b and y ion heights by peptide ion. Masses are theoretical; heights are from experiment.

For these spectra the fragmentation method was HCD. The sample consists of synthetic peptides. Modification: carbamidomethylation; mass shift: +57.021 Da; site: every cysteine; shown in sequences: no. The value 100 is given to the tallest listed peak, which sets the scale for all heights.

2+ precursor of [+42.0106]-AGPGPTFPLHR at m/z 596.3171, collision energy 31
171.076 5 b2
175.119 32 y1
268.129 29 b3
312.178 13 y2
325.151 14 b4
422.203 2 b5
434.245 64 y7^2
462.756 24 y8^2
511.283 100 y9^2
522.315 79 y4
539.793 98 y10^2
669.383 28 y5
770.431 16 y6
867.484 58 y7
924.505 50 y8
1017.515 3 b10
1021.558 6 y9

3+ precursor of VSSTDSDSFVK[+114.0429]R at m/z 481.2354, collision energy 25
175.119 21 y1
187.108 41 b2
209.132 1 y2^2
258.666 7 y3^2
332.200 11 y4^2
375.187 1 b4
375.716 11 y5^2
417.257 63 y2
433.230 3 y6^2
476.746 10 y7^2
490.214 6 b5
516.325 79 y3
534.259 22 y8^2
577.246 2 b6
584.783 39 y9^2
628.299 85 y10^2
634.294 1 b11^2
663.394 35 y4
671.815 100 y11^2
692.273 9 b7
750.426 41 y5
779.305 7 b8
865.453 24 y6
926.374 4 b9
952.485 27 y7
1067.512 23 y8
1168.559 6 y9

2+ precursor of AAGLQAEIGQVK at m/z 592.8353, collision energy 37
143.081 39 b2
147.113 15 y1
200.103 100 b3
246.181 22 y2
313.187 15 b4
374.240 7 y3
431.261 68 y4
441.246 5 b5
512.283 1 b6
544.345 46 y5
641.325 2 b7
673.388 33 y6
744.425 76 y7
754.409 1 b8
872.484 30 y8
985.568 3 y9
1042.589 10 y10

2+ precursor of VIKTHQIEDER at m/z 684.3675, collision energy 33
175.119 12 y1
213.160 8 b2
304.162 100 y2
341.255 4 b3
419.188 7 y3
442.302 12 b4
463.720 12 y7^2
514.244 9 y8^2
548.231 10 y4
578.291 58 y9^2
634.833 13 y10^2
661.315 13 y5
707.420 4 b6
789.374 27 y6
926.433 49 y7
1027.480 60 y8
1064.573 26 b9
1155.575 25 y9

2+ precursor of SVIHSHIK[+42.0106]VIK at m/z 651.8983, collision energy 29
147.113 28 y1
187.108 26 b2
260.197 30 y2
300.192 4 b3
359.265 11 y3
433.777 3 y7^2
437.251 23 b4
472.769 70 b8^2
502.306 100 y8^2
522.303 63 b9^2
524.283 12 b5
529.371 21 y4
558.848 62 y9^2
578.846 8 b10^2
608.382 8 y10^2
642.455 10 y5
661.342 9 b6
774.426 11 b7
779.514 24 y6
866.546 71 y7
944.531 20 b8
1003.605 53 y8
1043.600 26 b9
1116.689 12 y9
1156.684 13 b10

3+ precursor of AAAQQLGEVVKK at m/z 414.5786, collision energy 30
143.081 75 b2
147.113 45 y1
214.119 12 b3
237.176 4 y4^2
275.208 39 y2
330.208 16 y6^2
342.177 13 b4
374.276 23 y3
386.750 8 y7^2
450.779 13 y8^2
470.236 21 b5
473.345 29 y4
514.809 22 y9^2
550.327 60 y10^2
585.846 29 y11^2
659.409 100 y6
772.493 51 y7
900.551 43 y8

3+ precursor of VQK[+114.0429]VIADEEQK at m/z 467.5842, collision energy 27
147.113 4 y1
228.134 18 b2
235.640 4 b3^2
275.171 10 y2
285.174 5 b4^2
324.645 2 y5^2
341.716 3 b5^2
360.164 4 y6^2
404.214 6 y3
416.706 4 y7^2
470.272 15 b3
499.269 1 b8^2
533.257 21 y4
569.341 34 b4
587.309 16 y9^2
648.284 53 y5
651.338 4 y10^2
682.425 7 b5
719.321 100 y6
753.462 1 b6
832.405 28 y7
931.473 4 y8